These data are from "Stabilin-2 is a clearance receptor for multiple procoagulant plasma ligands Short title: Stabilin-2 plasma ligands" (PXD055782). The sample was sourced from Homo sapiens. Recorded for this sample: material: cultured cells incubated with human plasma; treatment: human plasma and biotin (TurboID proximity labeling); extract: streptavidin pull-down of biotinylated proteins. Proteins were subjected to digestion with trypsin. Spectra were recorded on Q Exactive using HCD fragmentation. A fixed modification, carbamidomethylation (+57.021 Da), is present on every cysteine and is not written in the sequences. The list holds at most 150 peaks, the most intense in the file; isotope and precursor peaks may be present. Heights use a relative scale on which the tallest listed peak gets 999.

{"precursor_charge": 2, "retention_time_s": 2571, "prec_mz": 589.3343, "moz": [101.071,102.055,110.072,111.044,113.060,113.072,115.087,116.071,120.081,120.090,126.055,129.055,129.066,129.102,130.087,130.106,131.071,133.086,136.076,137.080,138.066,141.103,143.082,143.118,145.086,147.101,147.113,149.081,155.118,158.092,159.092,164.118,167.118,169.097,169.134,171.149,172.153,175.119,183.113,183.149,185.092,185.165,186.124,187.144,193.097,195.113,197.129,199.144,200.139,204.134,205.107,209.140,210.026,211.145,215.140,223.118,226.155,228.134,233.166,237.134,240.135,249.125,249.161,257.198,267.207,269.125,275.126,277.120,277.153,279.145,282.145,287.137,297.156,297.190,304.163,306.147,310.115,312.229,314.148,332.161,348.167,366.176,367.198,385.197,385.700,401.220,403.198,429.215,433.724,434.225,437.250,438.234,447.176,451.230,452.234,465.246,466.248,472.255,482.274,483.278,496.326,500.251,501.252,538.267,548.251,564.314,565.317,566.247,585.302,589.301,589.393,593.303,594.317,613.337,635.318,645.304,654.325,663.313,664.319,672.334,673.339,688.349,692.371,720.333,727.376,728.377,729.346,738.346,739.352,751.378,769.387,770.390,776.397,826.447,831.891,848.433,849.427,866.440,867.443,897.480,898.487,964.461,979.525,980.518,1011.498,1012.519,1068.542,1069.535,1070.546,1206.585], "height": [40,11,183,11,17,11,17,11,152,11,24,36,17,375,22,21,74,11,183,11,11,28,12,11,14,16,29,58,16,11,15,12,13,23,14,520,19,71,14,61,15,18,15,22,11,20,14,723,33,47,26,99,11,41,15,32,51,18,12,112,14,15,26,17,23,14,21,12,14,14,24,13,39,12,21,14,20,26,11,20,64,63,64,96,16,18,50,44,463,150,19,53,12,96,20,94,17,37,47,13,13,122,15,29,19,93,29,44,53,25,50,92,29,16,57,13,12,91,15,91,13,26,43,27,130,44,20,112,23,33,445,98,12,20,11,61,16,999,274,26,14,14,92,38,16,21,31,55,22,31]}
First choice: VVIPPSFAYGK
Match confidence: 99%
Elemental formula: C58H88N12O14
Calculated mass: 1176.6543 Da
Precursor mass error: -0.2 ppm
Explained intensity: 63%
Cleavages seen: 9 of 10
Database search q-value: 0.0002
From protein: Peptidyl-prolyl cis-trans isomerase FKBP7 (FKBP7, Q9Y680)
Position in protein: 111-121
Taxon: Homo sapiens
Fragment annotation:
* 120.081 = Imm-F
* 129.102 = y1-H2O
* 130.087 = y1-NH3
* 130.106 = y1-H2O iso1
* 136.076 = Imm-Y
* 137.080 = Imm-Y iso1
* 147.113 = y1
* 167.118 = int. PP-CO
* 171.149 = a2
* 172.153 = a2 iso1
* 183.149 = int. IP-CO
* 185.092 = int. PS
* 186.124 = y2-H2O
* 195.113 = int. PP
* 199.144 = b2
* 204.134 = y2
* 211.145 = int. IP
* 282.145 = int. PPS
* 306.147 = int. SFA
* 312.229 = b3
* 314.148 = int. PSF-H2O
* 332.161 = int. PSF
* 367.198 = y3
* 385.197 = y7²⁺
* 385.700 = y7²⁺ iso1
* 403.198 = int. PSFA
* 429.215 = int. PPSF
* 433.724 = y8²⁺
* 434.225 = y8²⁺ iso1
* 438.234 = y4
* 500.251 = int. PPSFA
* 501.252 = int. PPSFA iso1
* 585.302 = y5
* 654.325 = y6-H2O
* 663.313 = int. PPSFAY
* 664.319 = int. PPSFAY iso1
* 672.334 = y6
* 673.339 = y6 iso1
* 751.378 = y7-H2O
* 769.387 = y7
* 770.390 = y7 iso1
* 848.433 = y8-H2O
* 866.440 = y8
* 867.443 = y8 iso1
* 979.525 = y9